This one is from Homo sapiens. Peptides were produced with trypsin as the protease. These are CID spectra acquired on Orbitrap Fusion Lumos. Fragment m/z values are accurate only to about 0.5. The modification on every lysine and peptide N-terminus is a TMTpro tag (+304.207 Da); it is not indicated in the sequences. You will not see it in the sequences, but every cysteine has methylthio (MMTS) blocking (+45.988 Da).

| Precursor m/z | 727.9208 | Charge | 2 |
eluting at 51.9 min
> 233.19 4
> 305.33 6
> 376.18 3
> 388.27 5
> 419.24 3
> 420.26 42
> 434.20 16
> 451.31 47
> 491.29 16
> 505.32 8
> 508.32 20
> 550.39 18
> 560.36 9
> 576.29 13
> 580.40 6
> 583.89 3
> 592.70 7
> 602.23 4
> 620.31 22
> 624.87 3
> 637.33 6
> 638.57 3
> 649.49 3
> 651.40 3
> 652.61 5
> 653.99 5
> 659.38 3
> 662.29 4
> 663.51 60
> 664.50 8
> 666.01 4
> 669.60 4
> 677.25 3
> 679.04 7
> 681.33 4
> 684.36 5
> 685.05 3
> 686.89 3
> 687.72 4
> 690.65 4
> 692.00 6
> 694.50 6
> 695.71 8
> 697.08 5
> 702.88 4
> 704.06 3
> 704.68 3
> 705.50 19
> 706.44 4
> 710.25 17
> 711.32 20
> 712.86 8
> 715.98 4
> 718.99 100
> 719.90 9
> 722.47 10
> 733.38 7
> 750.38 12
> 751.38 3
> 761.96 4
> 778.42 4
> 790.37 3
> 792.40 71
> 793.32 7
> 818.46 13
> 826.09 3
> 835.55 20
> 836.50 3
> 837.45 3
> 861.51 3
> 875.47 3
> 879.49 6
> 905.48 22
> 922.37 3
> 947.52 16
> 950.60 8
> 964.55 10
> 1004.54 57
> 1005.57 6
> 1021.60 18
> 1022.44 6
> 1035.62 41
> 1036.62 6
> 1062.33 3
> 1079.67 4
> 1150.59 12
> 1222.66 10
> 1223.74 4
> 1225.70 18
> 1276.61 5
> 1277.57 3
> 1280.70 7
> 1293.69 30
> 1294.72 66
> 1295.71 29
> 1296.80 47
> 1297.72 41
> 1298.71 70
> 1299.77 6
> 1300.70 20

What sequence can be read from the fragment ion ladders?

The precursor's neutral mass is 1453.827 Da, given m/z 727.9208 and charge 2+.

From a start of water plus a proton (19.018), the y ions read from the C-terminal end:
y1 451.31: +432.29 = K(+304.21)
y2 550.39: +99.08 = V
y3 663.51: +113.12 = L/I
y4 778.42: +114.91 = D
y5 835.55: +57.13 = G
y6 964.55: +129.00 = E
y7 1035.62: +71.07 = A
Last y -> MH+ (whole peptide): 419.21 = D with the terminal +304.21

With a proton (1.007) as the starting point, the b ladder from the N-terminus reads:
b1 420.26: +419.25 = D with the terminal +304.21
b2 491.29: +71.03 = A
b3 620.31: +129.02 = E
b5 792.40: +172.09 = tentatively A + T, or D + G, order unknown
b6 905.48: +113.08 = L/I
b7 1004.54: +99.06 = V
From the final b ion to the full peptide (MH+, water subtracted): 432.28 = K(+304.21)

Sequence matched: DAEGDIVK (theoretical mass 1453.827 Da). The ladders do not distinguish L from I.

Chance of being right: 99%
Fragment assignments:
451.31 → y1
550.39 → y2
663.51 → y3
778.42 → y4
835.55 → y5
964.55 → y6
1035.62 → y7
420.26 → b1
491.29 → b2
620.31 → b3
792.40 → b5
905.48 → b6
1004.54 → b7
818.46 → y5-NH3
947.52 → y6-NH3
602.23 → b3-H2O
659.38 → b4-H2O
718.99 → precursor-H2O++
664.50 → y3 isotope
793.32 → b5 isotope
836.50 → y5 isotope
1005.57 → b7 isotope
1036.62 → y7 isotope